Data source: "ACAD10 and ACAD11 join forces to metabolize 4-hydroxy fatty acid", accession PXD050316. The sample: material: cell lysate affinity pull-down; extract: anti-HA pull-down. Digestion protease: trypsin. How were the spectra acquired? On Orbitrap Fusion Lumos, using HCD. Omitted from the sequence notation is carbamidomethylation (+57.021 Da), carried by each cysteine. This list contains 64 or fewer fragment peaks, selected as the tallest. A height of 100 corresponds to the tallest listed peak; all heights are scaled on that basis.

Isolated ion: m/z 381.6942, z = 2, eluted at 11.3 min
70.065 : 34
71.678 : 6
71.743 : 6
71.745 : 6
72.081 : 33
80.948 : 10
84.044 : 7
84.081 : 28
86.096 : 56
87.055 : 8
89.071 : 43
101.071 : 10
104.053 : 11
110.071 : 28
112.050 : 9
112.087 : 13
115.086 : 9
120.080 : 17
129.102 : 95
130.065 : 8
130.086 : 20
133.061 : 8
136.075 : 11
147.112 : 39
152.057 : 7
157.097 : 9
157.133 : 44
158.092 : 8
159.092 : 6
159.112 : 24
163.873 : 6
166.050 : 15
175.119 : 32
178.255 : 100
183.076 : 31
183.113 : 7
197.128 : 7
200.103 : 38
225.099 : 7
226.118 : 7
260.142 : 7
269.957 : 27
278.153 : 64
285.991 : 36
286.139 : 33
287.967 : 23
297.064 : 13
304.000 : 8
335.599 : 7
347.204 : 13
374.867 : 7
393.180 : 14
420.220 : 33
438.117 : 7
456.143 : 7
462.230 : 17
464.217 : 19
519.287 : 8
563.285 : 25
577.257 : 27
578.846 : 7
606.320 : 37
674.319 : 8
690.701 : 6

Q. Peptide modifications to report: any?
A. None to report.

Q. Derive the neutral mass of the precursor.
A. Neutral mass: 761.374 Da; formula: (m/z − 1.00728) × 2.

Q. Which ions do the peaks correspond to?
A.
ion	m/z
y1 +K	147.11
y2 +M	278.15
y3 +D	393.18
y4 +A	464.22
y5 +V	563.29
b2 +AQ	200.10
y1-H2O	129.10
y1-NH3	130.09
y2-H2O	260.14
y6-NH3	674.32
b2-NH3	183.08
internal-VAD	286.14
immonium V	72.08
immonium Q-NH3	84.04
immonium K-NH3	84.08
immonium Q	101.07
immonium M	104.05

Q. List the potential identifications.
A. AQVADMK 99%

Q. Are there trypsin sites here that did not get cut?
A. Zero missed sites.

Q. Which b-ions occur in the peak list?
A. b2.